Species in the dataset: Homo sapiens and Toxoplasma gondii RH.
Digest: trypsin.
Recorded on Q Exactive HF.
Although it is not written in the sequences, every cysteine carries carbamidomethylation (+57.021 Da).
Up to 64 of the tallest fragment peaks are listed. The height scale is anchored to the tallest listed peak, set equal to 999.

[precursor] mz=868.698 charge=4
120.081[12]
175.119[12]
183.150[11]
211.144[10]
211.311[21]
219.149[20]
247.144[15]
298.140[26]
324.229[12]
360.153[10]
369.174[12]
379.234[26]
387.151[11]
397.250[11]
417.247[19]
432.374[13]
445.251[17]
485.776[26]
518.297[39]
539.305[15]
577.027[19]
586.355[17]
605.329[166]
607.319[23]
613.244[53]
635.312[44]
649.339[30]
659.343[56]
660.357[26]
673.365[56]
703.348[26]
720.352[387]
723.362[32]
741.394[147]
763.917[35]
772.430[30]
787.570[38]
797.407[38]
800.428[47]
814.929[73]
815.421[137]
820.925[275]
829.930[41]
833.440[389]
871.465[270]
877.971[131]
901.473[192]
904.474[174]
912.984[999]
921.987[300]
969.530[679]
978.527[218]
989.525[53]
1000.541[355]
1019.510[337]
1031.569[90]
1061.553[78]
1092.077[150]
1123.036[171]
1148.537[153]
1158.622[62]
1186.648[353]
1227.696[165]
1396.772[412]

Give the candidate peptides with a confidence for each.
1) ALPESHPLLAESVHFLTIPEAAEDALDSTIER	0.99

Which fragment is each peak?
| m/z | ion |
|---|---|
| 175.119 | y1 |
| 417.247 | y3 |
| 518.297 | y4 |
| 605.329 | y5 |
| 720.352 | y6 |
| 833.440 | y7 |
| 904.474 | y8 |
| 1019.510 | y9 |
| 1148.537 | y10 |
| 635.312 | b6 |
| 1158.622 | b11 |
| 741.394 | b14^2 |
| 814.929 | b15^2 |
| 871.465 | b16^2 |
| 921.987 | b17^2 |
| 978.527 | b18^2 |
| 815.421 | y7-H2O |
| 912.984 | b17-H2O^2 |
| 969.530 | b18-H2O^2 |
| 607.319 | a6 |
| 183.150 | internal LP-CO |
| 211.144 | internal LP |
| 298.140 | internal PEA |
| 324.229 | internal PLL |
| 387.151 | internal AAED |
| 613.244 | internal PEAAED |
| 120.081 | F immonium |
Likely interfering peptide: LLLPLSVVEVVEAQAR/2 at m/z 868.52, with y4 445.251, y6 673.365, y7 772.430, y8 901.473, y9 1000.541, y11 1186.648